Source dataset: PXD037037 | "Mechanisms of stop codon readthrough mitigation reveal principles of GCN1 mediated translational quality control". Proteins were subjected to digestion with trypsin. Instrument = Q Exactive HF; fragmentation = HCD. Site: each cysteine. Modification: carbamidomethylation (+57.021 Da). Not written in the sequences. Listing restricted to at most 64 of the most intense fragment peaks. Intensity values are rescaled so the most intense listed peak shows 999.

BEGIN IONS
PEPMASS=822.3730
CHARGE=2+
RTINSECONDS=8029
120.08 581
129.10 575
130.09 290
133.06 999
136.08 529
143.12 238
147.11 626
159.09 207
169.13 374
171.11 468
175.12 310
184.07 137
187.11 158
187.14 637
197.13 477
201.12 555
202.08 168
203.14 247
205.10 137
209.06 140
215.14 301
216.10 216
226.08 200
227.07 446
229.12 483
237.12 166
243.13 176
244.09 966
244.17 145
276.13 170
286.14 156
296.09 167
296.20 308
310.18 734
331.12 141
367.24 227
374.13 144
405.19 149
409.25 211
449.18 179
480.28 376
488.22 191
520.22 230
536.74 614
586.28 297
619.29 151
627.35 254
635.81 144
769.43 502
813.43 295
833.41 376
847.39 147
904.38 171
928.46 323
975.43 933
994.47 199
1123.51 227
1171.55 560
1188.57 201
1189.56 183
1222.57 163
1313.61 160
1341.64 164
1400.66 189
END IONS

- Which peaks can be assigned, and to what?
  147.11 is y1 +K, 310.18 is y2 +Y, 409.25 is y3 +V, 480.28 is y4 +A, 627.35 is y5 +F, 813.43 is y6 +W, 928.46 is y7 +D, 1313.61 is y11, 1400.66 is y12 +S, 244.09 is b2 +DQ, 331.12 is b3 +S, 129.10 is y1-H2O, 130.09 is y1-NH3, 226.08 is b2-H2O, 227.07 is b2-NH3, 216.10 is a2, 374.13 is int. SGND, 405.19 is int. WFA, 449.18 is int. DWF, 520.22 is int. DWFA, 120.08 is immonium F, 136.08 is immonium Y, 159.09 is immonium W

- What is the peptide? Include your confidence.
  DQSGNDVDWFAVYK [high]

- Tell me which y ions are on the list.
  y1, y2, y3, y4, y5, y6, y7, y11 and y12.

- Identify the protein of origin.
  Deoxyribonuclease-2 (nuc-1, Q17778, Caenorhabditis elegans), residues 27 to 40.

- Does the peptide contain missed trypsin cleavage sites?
  Zero missed sites.